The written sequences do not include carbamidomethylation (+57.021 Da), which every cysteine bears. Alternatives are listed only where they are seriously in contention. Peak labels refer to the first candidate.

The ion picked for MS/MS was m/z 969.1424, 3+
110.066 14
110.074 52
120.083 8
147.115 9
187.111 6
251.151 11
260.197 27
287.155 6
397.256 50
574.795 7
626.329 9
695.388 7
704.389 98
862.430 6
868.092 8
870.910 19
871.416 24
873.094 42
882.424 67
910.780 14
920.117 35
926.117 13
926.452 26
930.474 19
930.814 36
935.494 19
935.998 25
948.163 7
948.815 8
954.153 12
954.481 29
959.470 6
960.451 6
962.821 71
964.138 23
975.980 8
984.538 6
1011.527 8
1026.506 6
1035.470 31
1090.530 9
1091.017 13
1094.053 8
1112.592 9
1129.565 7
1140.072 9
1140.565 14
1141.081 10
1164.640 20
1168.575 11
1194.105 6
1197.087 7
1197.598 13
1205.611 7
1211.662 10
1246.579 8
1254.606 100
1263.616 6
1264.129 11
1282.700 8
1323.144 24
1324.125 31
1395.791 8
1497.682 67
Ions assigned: 147.115 = y1 +K | 260.197 = y2 +I | 397.256 = y3 +H | 626.329 = y6 +GGD | 1164.640 = y11 | 704.389 = y13++ +SR | 935.494 = y17++ | 1094.053 = y20++ +TTD | 1129.565 = y21++ +A | 1194.105 = y22++ +E | 930.474 = y25+++ +VFR | 1035.470 = b9 | 1497.682 = b13 | 870.910 = b15++ +SR | 975.980 = b17++ +PL | 1026.506 = b18++ +T | 1090.530 = b19++ +Q | 1140.072 = b20++ +V | 1168.575 = b21++ +G | 1197.087 = b22++ +G | 1254.606 = b23++ +D | 1323.144 = b24++ +H | 695.388 = y13-H2O++ | 1263.616 = y23-NH3++ | 187.111 = a2 | 962.821 = precursor-H2O+++ | 251.151 = int HI | 110.074 = H immonium | 120.083 = F immonium | 871.416 = b15++ isotope | 930.814 = y25+++ isotope | 935.998 = y17++ isotope | 1140.565 = b20++ isotope | 1197.598 = b22++ isotope | 1264.129 = y23-NH3++ isotope
Best hit: DVFREATTDFTVDSRPLTQVGGDHIK as its M+1 isotope
Chance of being right: 90%
Runners-up: n/a
Theoretical neutral mass: 2903.4413 Da
Intensity explained: 66%
From protein: Filamin-B (FLNB, O75369)
Position in protein: 1242-1267
Neutral mass: 2904.405 Da (M+1 peak)
Order not shown by the fragments: V2-R4, T7-D9, F10-D13, S14-R15, P16-L17

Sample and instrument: The sample material stems from Homo sapiens. Digestion enzyme: trypsin. Spectra were acquired by HCD fragmentation.